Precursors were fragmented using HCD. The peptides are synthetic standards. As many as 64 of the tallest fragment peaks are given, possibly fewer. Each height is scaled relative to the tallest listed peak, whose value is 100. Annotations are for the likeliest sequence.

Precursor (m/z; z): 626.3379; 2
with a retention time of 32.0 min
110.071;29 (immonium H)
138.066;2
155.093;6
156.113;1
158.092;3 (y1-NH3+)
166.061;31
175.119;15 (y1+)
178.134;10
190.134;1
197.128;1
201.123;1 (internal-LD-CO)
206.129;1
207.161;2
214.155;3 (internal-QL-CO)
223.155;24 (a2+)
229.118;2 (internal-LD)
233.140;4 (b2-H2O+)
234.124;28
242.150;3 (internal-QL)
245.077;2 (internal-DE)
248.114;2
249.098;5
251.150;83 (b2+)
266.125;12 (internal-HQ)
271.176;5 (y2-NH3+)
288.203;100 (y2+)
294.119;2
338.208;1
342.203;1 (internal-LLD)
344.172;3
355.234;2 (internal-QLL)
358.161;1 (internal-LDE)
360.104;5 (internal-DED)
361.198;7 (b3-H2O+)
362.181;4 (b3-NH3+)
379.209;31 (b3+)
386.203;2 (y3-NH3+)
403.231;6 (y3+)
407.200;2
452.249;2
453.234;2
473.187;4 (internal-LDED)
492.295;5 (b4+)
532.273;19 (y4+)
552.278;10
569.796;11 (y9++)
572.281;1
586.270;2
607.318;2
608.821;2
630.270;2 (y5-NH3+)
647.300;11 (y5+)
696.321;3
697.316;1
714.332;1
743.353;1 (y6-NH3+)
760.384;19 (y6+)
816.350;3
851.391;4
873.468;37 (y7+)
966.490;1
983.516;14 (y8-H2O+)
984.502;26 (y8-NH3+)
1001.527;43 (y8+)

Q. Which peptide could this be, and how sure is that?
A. LHQLLDEDLR (confident)

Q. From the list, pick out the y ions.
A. y1, y2, y3, y4, y5, y6, y7, y8 and y9.

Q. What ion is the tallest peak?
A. The peak at m/z 288.203 is assigned to y2+, which represents the last 2 residues (LR), charge 1+.

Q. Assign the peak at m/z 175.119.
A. m/z 175.119 is due to y1+, that is, the last residue (R), charge 1+.

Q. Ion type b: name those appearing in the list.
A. b2, b3 and b4.